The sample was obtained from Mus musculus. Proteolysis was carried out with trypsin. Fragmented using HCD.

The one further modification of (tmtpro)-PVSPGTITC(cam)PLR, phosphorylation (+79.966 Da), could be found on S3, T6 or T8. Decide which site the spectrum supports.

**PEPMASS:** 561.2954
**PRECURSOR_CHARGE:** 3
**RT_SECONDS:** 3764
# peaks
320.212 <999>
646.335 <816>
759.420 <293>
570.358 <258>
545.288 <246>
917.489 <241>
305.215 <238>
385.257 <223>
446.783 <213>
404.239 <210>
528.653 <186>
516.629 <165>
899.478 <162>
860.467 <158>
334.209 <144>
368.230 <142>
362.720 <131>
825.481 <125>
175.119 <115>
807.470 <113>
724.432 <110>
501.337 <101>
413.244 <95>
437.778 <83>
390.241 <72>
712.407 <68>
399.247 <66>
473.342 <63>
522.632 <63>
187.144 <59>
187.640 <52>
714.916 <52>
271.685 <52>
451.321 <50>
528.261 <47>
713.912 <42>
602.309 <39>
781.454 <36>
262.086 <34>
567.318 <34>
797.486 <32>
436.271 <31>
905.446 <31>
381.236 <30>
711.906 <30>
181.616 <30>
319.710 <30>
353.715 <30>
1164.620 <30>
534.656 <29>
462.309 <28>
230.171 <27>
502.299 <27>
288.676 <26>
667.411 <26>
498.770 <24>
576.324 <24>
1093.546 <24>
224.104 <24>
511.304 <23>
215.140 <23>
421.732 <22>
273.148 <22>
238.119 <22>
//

Site: S3. Peptide: (tmtpro)-PVS(ph)PGTITC(cam)PLR. Ion evidence (y7 at 860.467 and y8 at 917.489) fits S3, not T6. Localization to S3 is in line with y5 at 646.335, y6 at 759.420 and y8 at 917.489; localization to T8 is not.

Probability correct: 99%
Matched peaks: 175.12 y1; 187.14 internal-TI-CO; 215.14 internal-TI; 262.09 internal-TC(cam); 273.15 y4^2; 305.22 intact tag; 368.23 y3-NH3; 385.26 y3; 421.73 y7-H2O^2; 473.34 a2; 498.77 y9-H2O^2; 501.34 b2; 528.26 y4-NH3; 545.29 y4; 570.36 b3-H3PO4; 646.34 y5; 667.41 b4-H3PO4; 724.43 b5-H3PO4; 759.42 y6; 825.48 b6-H3PO4; 860.47 y7; 899.48 y8-H2O; 905.45 b6-H2O; 917.49 y8